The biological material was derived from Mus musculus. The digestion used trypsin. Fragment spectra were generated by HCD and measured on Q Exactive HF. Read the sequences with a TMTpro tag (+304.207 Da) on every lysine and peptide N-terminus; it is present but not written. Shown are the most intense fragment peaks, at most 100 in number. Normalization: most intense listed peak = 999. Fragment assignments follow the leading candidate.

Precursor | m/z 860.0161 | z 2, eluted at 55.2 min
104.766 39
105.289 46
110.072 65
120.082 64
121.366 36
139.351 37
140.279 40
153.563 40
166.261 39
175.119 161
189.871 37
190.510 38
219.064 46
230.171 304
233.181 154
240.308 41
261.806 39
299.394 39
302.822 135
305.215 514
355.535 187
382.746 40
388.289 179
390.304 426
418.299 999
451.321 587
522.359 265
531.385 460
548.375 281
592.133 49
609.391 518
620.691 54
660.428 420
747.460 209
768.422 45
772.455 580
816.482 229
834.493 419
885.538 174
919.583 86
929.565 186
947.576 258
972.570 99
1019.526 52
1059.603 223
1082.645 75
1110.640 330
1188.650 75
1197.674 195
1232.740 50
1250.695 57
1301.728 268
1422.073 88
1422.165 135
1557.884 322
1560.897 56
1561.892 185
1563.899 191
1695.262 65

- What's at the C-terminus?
  Lysine, written K.

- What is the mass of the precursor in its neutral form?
  Using (m/z − 1.00728) × 2, the mass is 1718.018 Da.

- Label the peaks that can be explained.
  305.215 cleaved tag | 390.304 a(1) | 418.299 b(1) | 451.321 y(1) | 522.359 y(2) | 531.385 b(2) | 609.391 y(3) | 660.428 b(3) | 747.460 b(4) | 772.455 y(4) | 816.482 b(5)-H2O | 834.493 b(5) | 885.538 y(5) | 919.583 a(6) | 929.565 b(6)-H2O | 947.576 b(6) | 972.570 y(6) | 1059.603 y(7) | 1082.645 a(7) | 1110.640 b(7) | 1188.650 y(8) | 1197.674 b(8) | 1250.695 b(9)-H2O | 1301.728 y(9)

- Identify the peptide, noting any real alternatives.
  ILESSLYSAK (99%)